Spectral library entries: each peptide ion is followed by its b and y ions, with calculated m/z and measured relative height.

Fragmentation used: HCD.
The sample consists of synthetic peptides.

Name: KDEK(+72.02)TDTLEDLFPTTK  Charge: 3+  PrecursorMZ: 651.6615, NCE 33
	147.113,8 y1
	223.634,1 y4++
	244.129,8 b2
	248.160,17 y2
	287.148,1 b4++
	297.168,1 y5++
	337.671,2 b5++
	349.208,8 y3
	373.172,6 b3
	395.185,2 b6++
	445.709,19 b7++
	446.261,100 y4
	573.288,12 b4
	593.329,45 y5
	674.336,11 b5
	706.413,15 y6
	789.362,20 b6
	821.440,40 y7
	890.410,41 b7
	950.483,33 y8
	1003.494,17 b8
	1063.567,5 y9
	1132.537,3 b9
	1164.615,1 y10
	1247.564,17 b10
	1360.648,2 b11

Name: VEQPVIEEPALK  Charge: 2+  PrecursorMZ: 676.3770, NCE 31
	147.113,62 y1
	229.118,63 b2
	260.197,6 y2
	357.177,38 b3
	428.287,50 y4
	557.329,17 y5
	562.322,2 y10++
	686.372,34 y6
	799.456,32 y7
	898.524,16 y8
	924.467,3 b8
	995.577,100 y9
	1021.520,1 b9
	1092.557,2 b10
	1123.636,6 y10

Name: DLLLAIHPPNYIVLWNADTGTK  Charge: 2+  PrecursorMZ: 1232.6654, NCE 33
	147.113,41 y1
	229.118,39 b2
	305.182,31 y3
	342.202,61 b3
	406.230,38 y4
	526.324,99 b5
	844.936,49 y15++
	1591.812,44 y14
	1688.864,100 y15

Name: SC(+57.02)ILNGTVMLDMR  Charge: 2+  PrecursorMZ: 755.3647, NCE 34
	175.119,56 y1
	248.070,100 b2
	306.159,72 y2
	361.154,32 b3
	421.186,7 y3
	534.270,10 y4
	665.311,15 y5
	764.379,25 y6
	865.427,9 y7
	922.448,38 y8
	1036.491,69 y9
	1149.575,53 y10
	1262.660,20 y11